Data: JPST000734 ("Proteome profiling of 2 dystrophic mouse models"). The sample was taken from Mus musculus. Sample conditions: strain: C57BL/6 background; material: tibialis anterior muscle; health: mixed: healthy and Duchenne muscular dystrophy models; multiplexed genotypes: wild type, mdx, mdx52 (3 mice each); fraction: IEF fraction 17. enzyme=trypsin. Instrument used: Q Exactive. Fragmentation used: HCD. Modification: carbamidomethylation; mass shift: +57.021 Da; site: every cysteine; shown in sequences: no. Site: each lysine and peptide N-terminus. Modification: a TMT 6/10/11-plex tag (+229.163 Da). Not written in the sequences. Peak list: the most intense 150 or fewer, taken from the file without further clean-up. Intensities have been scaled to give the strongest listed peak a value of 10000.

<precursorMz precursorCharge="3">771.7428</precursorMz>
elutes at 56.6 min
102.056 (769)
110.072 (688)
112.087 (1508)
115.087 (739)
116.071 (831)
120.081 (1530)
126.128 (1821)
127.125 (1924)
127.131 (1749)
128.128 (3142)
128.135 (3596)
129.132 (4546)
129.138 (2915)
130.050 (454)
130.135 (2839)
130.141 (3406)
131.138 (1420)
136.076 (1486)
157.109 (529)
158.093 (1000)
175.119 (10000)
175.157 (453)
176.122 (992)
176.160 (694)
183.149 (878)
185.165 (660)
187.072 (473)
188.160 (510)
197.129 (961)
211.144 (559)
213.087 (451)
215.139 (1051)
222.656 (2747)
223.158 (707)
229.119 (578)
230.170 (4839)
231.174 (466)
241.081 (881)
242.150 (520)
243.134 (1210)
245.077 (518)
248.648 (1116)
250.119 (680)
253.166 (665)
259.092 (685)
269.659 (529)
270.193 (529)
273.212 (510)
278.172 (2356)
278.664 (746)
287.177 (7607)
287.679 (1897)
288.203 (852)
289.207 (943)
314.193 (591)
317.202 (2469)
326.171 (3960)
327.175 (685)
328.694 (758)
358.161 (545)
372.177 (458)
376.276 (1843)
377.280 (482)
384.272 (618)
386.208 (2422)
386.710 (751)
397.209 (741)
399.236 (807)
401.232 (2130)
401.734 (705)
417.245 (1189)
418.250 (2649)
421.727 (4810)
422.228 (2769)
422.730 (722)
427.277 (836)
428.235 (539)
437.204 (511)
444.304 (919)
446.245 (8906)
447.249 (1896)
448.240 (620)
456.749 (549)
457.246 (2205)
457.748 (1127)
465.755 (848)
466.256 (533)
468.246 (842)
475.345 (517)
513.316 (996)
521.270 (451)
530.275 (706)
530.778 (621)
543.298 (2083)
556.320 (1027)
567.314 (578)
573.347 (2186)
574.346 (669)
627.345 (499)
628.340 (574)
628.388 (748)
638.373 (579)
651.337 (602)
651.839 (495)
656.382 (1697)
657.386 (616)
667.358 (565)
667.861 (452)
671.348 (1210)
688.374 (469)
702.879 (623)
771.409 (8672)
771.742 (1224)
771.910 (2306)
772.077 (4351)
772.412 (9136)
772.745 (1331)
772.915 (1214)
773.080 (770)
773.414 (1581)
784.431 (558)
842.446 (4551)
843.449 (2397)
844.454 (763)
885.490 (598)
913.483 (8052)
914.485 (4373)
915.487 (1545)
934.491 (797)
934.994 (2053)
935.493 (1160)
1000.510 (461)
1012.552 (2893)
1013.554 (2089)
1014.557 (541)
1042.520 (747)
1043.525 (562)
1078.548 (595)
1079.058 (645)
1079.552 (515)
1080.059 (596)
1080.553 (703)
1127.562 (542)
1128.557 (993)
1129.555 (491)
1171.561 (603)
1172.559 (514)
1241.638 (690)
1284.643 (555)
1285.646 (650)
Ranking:
  SEPLDAAVIEEELDELRR (near certain)
Molecular formula: C96[13C]4H166N25[15N]O36 | Mass error: +0.1 ppm | Share of listed intensity explained: 66% | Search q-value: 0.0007 | From protein: Nesprin-1 (Syne1, Q6ZWR6) | Protein positions: 8180-8197 | Organism: Mus musculus | Neutral mass: 2312.207 Da | Order not shown by the fragments: D5-A6, I9-E10, L16-R17
Peak labels:
175.119 y1
444.304 y3
222.656 y3 2+
573.347 y4
287.177 y4 2+
688.374 y5
401.232 y6 2+
465.755 y7 2+
530.275 y8 2+
651.337 y10 2+
934.491 y16 2+
317.202 b1
446.245 b2
543.298 b3
656.382 b4
842.446 b6
913.483 b7
1012.552 b8
157.109 y1-H2O
158.093 y1-NH3
314.193 y2-NH3
427.277 y3-NH3
556.320 y4-NH3
278.172 y4-H2O 2+
278.664 y4-NH3 2+
671.348 y5-NH3
784.431 y6-NH3
456.749 y7-H2O 2+
1042.520 y8-NH3
521.270 y8-H2O 2+
1171.561 y9-NH3
1284.643 y10-NH3
428.235 b2-H2O
638.373 b4-H2O
289.207 a1
418.250 a2
628.388 a4
885.490 a7
771.742 prec 3+
183.149 PL-CO internal
187.072 DA internal
211.144 PL internal
215.139 IE-CO internal
229.119 LD internal
241.081 EE-H2O internal
242.150 AAV internal
243.134 IE internal
245.077 DE internal
259.092 EE internal
270.193 LR internal
326.171 PLD internal
358.161 ELD internal
372.177 IEE internal
397.209 PLDA internal
399.236 ELR internal
468.246 PLDAA internal
567.314 PLDAAV internal
102.056 immonium E
112.087 immonium R-NH3
230.170 whole tag
126.128 reporter ion
127.125 reporter ion
127.131 reporter ion
128.128 reporter ion
128.135 reporter ion
129.132 reporter ion
129.138 reporter ion
130.135 reporter ion
130.141 reporter ion
131.138 reporter ion
176.122 y1 isotope
223.158 y3 2+ isotope
231.174 whole tag isotope
287.679 y4 2+ isotope
327.175 PLD internal isotope
401.734 y6 2+ isotope
447.249 b2 isotope
466.256 y7 2+ isotope
530.778 y8 2+ isotope
574.346 y4 isotope
651.839 y10 2+ isotope
657.386 b4 isotope
843.449 b6 isotope
844.454 b6 2nd isotope
914.485 b7 isotope
915.487 b7 2nd isotope
1013.554 b8 isotope
1014.557 b8 2nd isotope
1043.525 y8-NH3 isotope
1172.559 y9-NH3 isotope
1285.646 y10-NH3 isotope